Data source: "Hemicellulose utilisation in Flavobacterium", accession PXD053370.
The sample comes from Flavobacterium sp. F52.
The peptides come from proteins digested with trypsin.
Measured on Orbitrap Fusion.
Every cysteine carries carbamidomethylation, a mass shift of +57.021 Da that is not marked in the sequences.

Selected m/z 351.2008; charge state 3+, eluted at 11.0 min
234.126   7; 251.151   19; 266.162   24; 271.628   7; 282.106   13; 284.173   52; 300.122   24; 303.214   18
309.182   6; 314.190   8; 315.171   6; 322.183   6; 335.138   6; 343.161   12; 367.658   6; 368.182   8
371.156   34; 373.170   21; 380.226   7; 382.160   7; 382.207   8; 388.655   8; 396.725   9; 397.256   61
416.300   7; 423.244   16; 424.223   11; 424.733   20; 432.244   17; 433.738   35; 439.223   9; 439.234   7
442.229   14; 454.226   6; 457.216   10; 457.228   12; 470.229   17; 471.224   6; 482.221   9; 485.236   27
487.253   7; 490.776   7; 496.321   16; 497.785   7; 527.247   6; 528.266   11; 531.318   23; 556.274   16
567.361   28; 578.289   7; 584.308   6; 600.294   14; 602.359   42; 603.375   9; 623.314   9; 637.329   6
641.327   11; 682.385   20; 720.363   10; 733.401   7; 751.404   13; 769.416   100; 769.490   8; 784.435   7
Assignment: GKPSDAVLHK (prob. 99%)
Modifications: none
Elemental formula: C46H78N14O14
Precursor error: -1.5 ppm
Explained intensity: 51%
Backbone bonds with an ion: 8 of 9
Precursor neutral mass: 1050.581 Da
Labelled peaks: 251.151 -> int LH, 266.162 -> y2-H2O, 284.173 -> y2, 371.156 -> int PSDA, 373.170 -> int SDAV, 380.226 -> y3-NH3, 397.256 -> y3, 424.733 -> y8-H2O^2+, 433.738 -> y8^2+, 485.236 -> b5, 496.321 -> y4, 497.785 -> y9^2+, 556.274 -> b6, 567.361 -> y5, 637.329 -> b7-H2O, 682.385 -> y6, 751.404 -> b8-NH3, 769.416 -> y7